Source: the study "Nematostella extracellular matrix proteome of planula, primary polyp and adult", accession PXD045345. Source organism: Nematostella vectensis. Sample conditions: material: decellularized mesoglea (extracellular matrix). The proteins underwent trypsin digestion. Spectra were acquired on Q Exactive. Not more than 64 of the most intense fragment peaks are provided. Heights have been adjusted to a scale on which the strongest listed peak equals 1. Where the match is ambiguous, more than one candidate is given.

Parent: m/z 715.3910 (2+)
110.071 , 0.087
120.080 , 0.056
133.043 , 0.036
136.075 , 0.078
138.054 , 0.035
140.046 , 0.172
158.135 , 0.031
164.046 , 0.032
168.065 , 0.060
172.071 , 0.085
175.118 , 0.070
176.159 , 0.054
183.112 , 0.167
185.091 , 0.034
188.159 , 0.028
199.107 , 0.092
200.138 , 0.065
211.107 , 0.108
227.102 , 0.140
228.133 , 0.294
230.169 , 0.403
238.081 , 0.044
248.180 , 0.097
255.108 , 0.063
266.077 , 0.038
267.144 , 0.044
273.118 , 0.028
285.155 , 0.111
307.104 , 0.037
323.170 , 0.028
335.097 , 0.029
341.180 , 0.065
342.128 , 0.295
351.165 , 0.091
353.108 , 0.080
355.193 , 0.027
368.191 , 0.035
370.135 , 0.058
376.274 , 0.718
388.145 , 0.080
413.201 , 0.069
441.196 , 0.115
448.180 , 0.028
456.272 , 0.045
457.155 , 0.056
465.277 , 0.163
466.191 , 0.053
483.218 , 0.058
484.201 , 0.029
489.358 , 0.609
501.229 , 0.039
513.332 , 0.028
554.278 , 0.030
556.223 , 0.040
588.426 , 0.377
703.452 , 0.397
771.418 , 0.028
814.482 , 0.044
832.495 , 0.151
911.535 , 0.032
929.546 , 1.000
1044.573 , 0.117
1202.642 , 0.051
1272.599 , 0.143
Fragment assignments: y1 (376.274), y2 (489.358), y3 (588.426), y4 (703.452), y5 (832.495), y6 (929.546), y6 2+ (465.277), y7 (1044.573), y9 (1202.642), b2 (228.133), b3 (285.155), b5 (501.229), y5-H2O (814.482), y6-H2O (911.535), y6-H2O 2+ (456.272), b2-NH3 (211.107), b3-H2O (267.144), b4-H2O (368.191), b5-H2O (483.218), b5-NH3 (484.201), a2 (200.138), NG internal (172.071), PE-CO internal (199.107), PE internal (227.102), NGT-H2O internal (255.108), NGT internal (273.118), DPE internal (342.128), NGTD internal (388.145), PEDV internal (441.196), DPED internal (457.155), PEDVI internal (554.278), whole tag (230.169)
Best match: LNGTDPEDVIK[TMT6plex]
ID confidence: 99%
Theoretical neutral mass: 1428.7663 Da
Precursor mass error: +0.8 ppm
Bonds covered: 9 of 10
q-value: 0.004
Observed mass: 1428.767 Da
Stretches of unproven order: L1-N2